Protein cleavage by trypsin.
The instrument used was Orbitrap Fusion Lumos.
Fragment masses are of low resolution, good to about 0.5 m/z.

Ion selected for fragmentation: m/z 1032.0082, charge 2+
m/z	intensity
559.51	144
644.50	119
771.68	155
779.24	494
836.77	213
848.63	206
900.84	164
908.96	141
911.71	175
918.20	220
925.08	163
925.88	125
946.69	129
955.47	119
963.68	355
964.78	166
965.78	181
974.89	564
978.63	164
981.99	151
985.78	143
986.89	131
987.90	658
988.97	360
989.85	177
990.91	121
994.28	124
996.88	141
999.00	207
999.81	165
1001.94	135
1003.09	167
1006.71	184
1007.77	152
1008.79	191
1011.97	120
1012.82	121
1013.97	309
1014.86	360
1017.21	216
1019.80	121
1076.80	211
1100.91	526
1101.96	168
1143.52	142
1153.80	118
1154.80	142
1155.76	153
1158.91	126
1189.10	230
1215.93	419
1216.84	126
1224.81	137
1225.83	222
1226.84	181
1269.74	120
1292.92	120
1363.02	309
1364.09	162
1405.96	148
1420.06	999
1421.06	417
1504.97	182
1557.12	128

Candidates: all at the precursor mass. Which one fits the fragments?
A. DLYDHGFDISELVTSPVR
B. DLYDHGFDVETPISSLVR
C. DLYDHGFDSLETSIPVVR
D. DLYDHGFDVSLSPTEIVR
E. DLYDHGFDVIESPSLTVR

A

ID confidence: 0.99
Peak assignments:
559.51	y_5
771.68	y_7 +LV
900.84	y_8 +E
987.90	y_9 +S
1100.91	y_10 +I
1215.93	y_11 +D
1363.02	y_12 +F
1420.06	y_13 +G
1557.12	y_14 +H
779.24	y_14(2+)
836.77	y_15(2+) +D
918.20	y_16(2+) +Y
974.89	y_17(2+) +L
644.50	b_5
848.63	b_7 +GF
963.68	b_8 +D
1076.80	b_9 +I
1292.92	b_11 +SE
1405.96	b_12 +L
1504.97	b_13 +V
964.78	b_8 13C
988.97	y_9 13C
1101.96	y_10 13C
1216.84	y_11 13C
1364.09	y_12 13C
1421.06	y_13 13C